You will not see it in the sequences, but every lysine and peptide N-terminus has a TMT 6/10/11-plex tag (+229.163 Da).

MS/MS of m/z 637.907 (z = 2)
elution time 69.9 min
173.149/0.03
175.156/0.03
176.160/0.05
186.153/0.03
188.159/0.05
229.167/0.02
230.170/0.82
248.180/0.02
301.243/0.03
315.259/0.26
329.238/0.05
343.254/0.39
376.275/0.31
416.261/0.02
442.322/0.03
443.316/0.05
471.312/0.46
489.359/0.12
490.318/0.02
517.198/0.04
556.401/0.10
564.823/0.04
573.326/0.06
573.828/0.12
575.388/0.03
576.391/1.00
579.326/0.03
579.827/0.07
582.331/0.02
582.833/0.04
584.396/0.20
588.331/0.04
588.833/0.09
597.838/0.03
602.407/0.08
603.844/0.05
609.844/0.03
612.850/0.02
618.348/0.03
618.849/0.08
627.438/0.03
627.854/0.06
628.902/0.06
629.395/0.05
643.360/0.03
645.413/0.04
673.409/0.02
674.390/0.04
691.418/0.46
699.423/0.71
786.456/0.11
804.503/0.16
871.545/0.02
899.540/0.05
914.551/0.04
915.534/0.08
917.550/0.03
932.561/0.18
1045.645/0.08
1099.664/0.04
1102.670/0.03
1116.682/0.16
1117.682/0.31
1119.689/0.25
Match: IQLDSLK
Confidence: 99%
Alternative assignments: none in contention
Modifications: only the fixed ones
Formula: C52[13C]8H105N11[15N]2O16
Share of listed intensity explained: 71%
Bonds covered: 6 of 6
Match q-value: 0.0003
Neutral mass: 1273.799 Da
Order not fixed by the main ion series: none
Labelled peaks: 230.170 (cleaved tag), 315.259 (a1), 343.254 (b1), 376.275 (y1), 443.316 (a2), 471.312 (b2), 489.359 (y2), 556.401 (a3), 576.391 (y3), 584.396 (b3), 628.902 (precursor-H2O++), 629.395 (precursor-NH3++), 673.409 (y4-H2O), 674.390 (y4-NH3), 691.418 (y4), 699.423 (b4), 786.456 (b5), 804.503 (y5), 871.545 (a6), 899.540 (b6), 914.551 (y6-H2O), 915.534 (y6-NH3), 932.561 (y6)

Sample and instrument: The biological source of the sample is Drosophila melanogaster. Cleavage enzyme: trypsin. The mass spectrometer used was Orbitrap Fusion, with HCD as the fragmentation method.